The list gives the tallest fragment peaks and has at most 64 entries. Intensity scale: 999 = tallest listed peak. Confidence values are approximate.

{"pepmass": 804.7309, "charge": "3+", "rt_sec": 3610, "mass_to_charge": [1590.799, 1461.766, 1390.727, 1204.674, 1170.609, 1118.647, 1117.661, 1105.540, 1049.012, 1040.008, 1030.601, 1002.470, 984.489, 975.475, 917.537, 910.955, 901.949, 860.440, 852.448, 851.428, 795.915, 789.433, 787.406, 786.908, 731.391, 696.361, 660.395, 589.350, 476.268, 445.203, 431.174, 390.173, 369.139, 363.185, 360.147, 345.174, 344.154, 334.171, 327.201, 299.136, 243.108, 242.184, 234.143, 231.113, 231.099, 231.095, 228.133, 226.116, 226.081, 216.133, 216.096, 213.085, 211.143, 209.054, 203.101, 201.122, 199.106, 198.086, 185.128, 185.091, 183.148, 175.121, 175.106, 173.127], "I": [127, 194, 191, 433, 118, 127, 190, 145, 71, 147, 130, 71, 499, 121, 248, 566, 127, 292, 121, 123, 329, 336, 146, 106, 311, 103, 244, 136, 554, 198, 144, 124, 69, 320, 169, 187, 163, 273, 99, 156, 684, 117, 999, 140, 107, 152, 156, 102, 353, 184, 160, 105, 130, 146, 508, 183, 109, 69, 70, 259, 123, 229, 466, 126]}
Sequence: TTNQFTEEAE[Carbamidomethyl]SSLKEAILESK (confidence 0.90)
Monoisotopic mass: 2411.1704 Da
Precursor mass error: +0.2 ppm
Backbone bonds with an ion: 16 of 20
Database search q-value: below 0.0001
Protein match: ATP synthase subunit alpha, chloroplastic (atpA, A0T0F1)
Residues: 478-498
Residues whose order the peaks leave open: N3-Q4, S20-K21
Peak assignments:
internal-SL-28: 173.127
a2: 175.106
b2-18: 185.091
internal-AI: 185.128
internal-TN-18: 198.086
internal-SL: 201.122
b2: 203.101
internal-TE-18: 213.085
internal-TN: 216.096
y2-18: 216.133
internal-TE: 231.095
y2: 234.143
internal-LK: 242.184
internal-NQ: 243.108
b3-18: 299.136
internal-TNQ: 344.154
y3-18: 345.174
y3: 363.185
internal-NQF: 390.173
internal-TEEA: 431.174
b4: 445.203
y4: 476.268
y5: 589.350
y6: 660.395
y13^2: 731.391
y14-18^2: 786.908
y14-17^2: 787.406
y7: 789.433
y14^2: 795.915
y15-18^2: 851.428
y15^2: 860.440
y16-18^2: 901.949
y16^2: 910.955
y8: 917.537
y17-18^2: 975.475
y17^2: 984.489
y9: 1030.601
y18-17^2: 1040.008
y19^2: 1105.540
y11: 1204.674
y12: 1390.727
y13: 1461.766
y14: 1590.799

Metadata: The sample analysed here came from Phaeodactylum tricornutum. Conditions of this sample: material: cells. Digestion was done with trypsin. The instrument used was Q Exactive Plus.